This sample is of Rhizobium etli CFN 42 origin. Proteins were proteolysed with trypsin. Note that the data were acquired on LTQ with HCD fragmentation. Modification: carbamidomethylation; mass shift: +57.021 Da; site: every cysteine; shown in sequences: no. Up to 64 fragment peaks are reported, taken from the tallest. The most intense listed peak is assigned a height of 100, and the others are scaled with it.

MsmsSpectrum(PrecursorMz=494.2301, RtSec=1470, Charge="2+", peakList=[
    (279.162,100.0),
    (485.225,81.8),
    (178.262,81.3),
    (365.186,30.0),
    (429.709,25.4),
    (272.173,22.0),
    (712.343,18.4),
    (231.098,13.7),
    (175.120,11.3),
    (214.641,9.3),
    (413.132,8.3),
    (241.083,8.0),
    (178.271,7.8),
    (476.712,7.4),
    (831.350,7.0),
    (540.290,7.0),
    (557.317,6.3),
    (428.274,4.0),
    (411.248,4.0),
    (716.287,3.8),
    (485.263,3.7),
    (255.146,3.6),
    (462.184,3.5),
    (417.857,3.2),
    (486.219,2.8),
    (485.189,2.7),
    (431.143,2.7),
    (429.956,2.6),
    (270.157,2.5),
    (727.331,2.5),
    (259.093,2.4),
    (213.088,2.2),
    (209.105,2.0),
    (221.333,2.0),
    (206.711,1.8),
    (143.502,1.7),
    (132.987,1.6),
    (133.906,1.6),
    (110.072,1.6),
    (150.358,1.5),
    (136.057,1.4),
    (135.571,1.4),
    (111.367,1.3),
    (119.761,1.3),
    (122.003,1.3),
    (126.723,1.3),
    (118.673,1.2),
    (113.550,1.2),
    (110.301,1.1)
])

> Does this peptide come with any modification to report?
No, there is none to report.

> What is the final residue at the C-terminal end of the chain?
R, arginine.

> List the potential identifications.
EEGDERPR
Chance of being right: 99%
Other contenders: none close

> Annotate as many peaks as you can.
y1 = 175.120; a2 = 231.098; b2-H2O = 241.083; y2-NH3 = 255.146; b2 = 259.093; y4-H2O^2 = 270.157; y2 = 272.173; y4^2 = 279.162; y6^2 = 365.186; y3-NH3 = 411.248; b4-H2O = 413.132; y3 = 428.274; y7^2 = 429.709; b4 = 431.143; prec-H2O^2 = 485.225; y4-NH3 = 540.290; y4 = 557.317; y6-NH3 = 712.343; b6 = 716.287

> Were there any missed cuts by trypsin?
It has none.

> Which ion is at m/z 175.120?
The peak at m/z 175.120 is y1: the last residue (R), charge 1+.

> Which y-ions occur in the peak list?
y1, y2, y3, y4, y6 and y7.

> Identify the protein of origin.
Pseudouridine synthase (rluB, Q2KBZ0), residues 532 to 539.